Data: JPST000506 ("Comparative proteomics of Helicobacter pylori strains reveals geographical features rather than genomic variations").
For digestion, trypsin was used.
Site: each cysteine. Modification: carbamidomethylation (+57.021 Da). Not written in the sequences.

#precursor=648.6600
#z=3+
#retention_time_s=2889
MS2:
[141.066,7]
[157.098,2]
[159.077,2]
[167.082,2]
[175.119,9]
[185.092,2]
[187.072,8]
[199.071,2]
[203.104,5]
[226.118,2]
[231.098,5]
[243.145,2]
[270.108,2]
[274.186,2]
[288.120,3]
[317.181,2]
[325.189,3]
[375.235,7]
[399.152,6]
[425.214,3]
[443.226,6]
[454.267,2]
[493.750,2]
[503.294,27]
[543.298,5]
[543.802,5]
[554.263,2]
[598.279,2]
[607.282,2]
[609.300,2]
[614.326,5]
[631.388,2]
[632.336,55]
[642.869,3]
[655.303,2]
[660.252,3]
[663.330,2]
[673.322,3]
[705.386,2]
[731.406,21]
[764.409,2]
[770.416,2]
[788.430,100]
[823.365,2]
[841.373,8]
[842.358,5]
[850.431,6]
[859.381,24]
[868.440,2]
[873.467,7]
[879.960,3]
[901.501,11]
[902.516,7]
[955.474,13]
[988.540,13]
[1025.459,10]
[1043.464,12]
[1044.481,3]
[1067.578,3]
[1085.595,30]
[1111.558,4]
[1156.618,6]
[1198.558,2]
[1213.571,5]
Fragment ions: 175.119 [y1], 274.186 [y2], 375.235 [y3], 503.294 [y4], 632.336 [y5], 731.406 [y6], 788.430 [y7], 901.501 [y8], 988.540 [y9], 1085.595 [y10], 543.298 [y10^2+], 1156.618 [y11], 642.869 [y12^2+], 764.409 [y14^2+], 187.072 [b2], 288.120 [b3], 660.252 [b6], 859.381 [b8], 1043.464 [b10], 1213.571 [b12], 607.282 [b12^2+], 243.145 [y4-18^2+], 614.326 [y5-18], 770.416 [y7-18], 1067.578 [y10-18], 270.108 [b3-18], 399.152 [b4-18], 841.373 [b8-18], 842.358 [b8-17], 1025.459 [b10-18], 598.279 [b12-18^2+], 159.077 [a2], 157.098 [internal-GV], 167.082 [internal-PS-18], 185.092 [internal-PS], 203.104 [internal-TE-28], 231.098 [internal-TE], 443.226 [internal-ENKA], 454.267 [internal-PSIGV], 543.802 [y10^2+ iso1]
Candidate peptides: {"ADTEENKAPSIGVEQTVR": "99%"}
Modifications: none | Mass error: -0.7 ppm | Share of listed intensity explained: 83% | Backbone bonds with an ion: 15 of 17 | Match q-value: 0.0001 | Protein match: Sensor histidine kinase CheAY (cheAY, O25153) | Residues: 248-265 | Taxon: Helicobacter pylori | Order not fixed by the main ion series: A1-D2, E5-N6